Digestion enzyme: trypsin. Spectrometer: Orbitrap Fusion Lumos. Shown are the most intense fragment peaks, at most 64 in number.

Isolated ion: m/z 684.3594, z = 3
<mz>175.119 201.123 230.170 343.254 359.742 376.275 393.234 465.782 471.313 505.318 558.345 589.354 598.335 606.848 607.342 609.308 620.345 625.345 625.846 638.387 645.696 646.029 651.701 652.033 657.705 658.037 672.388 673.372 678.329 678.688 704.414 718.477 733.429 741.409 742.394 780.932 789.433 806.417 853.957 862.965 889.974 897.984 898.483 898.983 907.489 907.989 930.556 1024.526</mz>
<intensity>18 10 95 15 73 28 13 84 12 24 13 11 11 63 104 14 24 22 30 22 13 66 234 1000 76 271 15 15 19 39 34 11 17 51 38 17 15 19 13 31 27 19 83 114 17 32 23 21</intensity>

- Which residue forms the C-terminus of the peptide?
  Lysine, i.e. K.

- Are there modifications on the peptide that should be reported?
  Yep: a TMT 6/10/11-plex tag on the N-terminus, phosphorylation on S4, a TMT 6/10/11-plex tag on K6 and a TMT 6/10/11-plex tag on K11.

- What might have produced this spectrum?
  1. [+229.1629]-YSES[+79.9663]VK[+229.1629]DAQEK[+229.1629] - good, 95%

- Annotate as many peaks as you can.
  tag ion 230.170
y(1)+ 376.275
b(1)+ 393.234
y(2)+ 505.318
b(3)+ 609.308
b(7)-H3PO4++ 625.345
b(7)-H3PO4++ M+1 625.846
y(7)++ 638.387
prec-H3PO4+++ 651.701
b(4)-H3PO4+ 678.329
prec-NH3+++ 678.688
y(4)+ 704.414
y(10)-H3PO4++ 780.932

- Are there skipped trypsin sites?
  n = 1; after K6.

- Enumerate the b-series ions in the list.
  b1 and b3.

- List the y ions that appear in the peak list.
  y1, y2, y4 and y7.

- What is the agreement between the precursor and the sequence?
  Referenced to the computed m/z of 684.3604, the error is -1.4 ppm.